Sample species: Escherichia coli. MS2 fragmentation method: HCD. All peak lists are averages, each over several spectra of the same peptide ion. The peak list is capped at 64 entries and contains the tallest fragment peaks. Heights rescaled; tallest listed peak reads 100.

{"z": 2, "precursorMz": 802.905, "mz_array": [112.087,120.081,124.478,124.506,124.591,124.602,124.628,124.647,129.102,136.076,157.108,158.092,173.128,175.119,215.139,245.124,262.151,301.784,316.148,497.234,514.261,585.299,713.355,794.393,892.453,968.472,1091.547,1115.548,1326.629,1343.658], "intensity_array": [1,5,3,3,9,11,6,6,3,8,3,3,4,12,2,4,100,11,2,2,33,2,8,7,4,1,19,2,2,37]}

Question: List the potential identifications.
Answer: RELDAQPTGFLDSR
Reliability: 0.99

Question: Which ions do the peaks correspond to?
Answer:
| m/z | ion |
|---|---|
| 112.087 | immonium R-NH3 |
| 120.081 | immonium F |
| 157.108 | y1-H2O |
| 158.092 | y1-NH3 |
| 175.119 | y1 |
| 245.124 | y2-NH3 |
| 262.151 | y2 |
| 316.148 | internal LDS |
| 497.234 | b4-NH3 |
| 514.261 | b4 |
| 585.299 | b5 |
| 713.355 | b6 |
| 794.393 | p-NH3++ |
| 892.453 | y8 |
| 968.472 | b9 |
| 1091.547 | y10 |
| 1115.548 | b10 |
| 1326.629 | b12-NH3 |
| 1343.658 | b12 |

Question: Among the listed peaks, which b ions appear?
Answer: b4, b5, b6, b9, b10 and b12.

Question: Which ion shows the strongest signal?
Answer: The peak at m/z 262.151 comes from y2, that is, the last 2 residues (SR), charge 1+.